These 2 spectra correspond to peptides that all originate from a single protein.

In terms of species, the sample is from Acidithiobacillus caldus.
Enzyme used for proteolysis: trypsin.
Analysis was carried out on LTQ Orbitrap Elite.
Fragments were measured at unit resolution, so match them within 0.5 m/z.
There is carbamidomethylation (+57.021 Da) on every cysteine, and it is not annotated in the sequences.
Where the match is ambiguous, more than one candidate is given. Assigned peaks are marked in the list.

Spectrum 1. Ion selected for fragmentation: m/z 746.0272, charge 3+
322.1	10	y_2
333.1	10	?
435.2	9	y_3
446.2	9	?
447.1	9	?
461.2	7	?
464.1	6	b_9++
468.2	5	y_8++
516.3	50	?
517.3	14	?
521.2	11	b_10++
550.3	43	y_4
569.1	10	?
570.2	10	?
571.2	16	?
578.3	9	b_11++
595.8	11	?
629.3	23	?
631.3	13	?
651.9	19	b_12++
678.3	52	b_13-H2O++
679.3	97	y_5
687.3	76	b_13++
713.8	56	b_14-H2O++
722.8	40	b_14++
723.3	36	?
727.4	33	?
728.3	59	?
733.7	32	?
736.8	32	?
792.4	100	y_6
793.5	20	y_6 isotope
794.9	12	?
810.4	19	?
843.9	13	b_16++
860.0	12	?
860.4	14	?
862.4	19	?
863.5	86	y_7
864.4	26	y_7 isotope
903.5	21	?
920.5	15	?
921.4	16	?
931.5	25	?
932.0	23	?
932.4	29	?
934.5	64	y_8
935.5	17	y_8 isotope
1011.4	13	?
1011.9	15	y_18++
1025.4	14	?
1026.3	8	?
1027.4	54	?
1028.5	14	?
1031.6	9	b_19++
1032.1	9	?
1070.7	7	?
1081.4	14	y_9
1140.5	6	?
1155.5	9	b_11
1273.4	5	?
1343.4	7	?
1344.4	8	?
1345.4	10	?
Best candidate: TISHFGPEGNDFAALEDLFR (0.99)

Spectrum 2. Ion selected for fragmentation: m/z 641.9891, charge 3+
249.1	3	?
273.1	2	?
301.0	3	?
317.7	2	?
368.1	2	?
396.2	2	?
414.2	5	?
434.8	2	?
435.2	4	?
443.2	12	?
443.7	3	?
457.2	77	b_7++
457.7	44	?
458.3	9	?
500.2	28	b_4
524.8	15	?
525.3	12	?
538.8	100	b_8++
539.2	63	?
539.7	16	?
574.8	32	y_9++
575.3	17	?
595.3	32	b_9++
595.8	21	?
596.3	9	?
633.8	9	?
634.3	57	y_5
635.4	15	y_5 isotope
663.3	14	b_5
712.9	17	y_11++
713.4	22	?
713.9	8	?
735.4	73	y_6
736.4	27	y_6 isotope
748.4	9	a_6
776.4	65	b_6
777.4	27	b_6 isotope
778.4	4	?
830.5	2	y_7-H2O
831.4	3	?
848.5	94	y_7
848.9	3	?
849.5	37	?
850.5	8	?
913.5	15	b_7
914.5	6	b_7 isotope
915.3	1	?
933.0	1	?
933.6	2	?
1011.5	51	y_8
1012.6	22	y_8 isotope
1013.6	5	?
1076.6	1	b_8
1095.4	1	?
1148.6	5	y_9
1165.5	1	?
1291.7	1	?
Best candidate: RMPDYIHYITPQFSR (0.99)

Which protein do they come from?
Phosphoribulokinase (BAE27_08340, A0A1E7YM60).

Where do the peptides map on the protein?
TISHFGPEGNDFAALEDLFR (65-84), RMPDYIHYITPQFSR (186-200).

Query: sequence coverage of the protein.
Of 290 residues, they cover 35 (12%).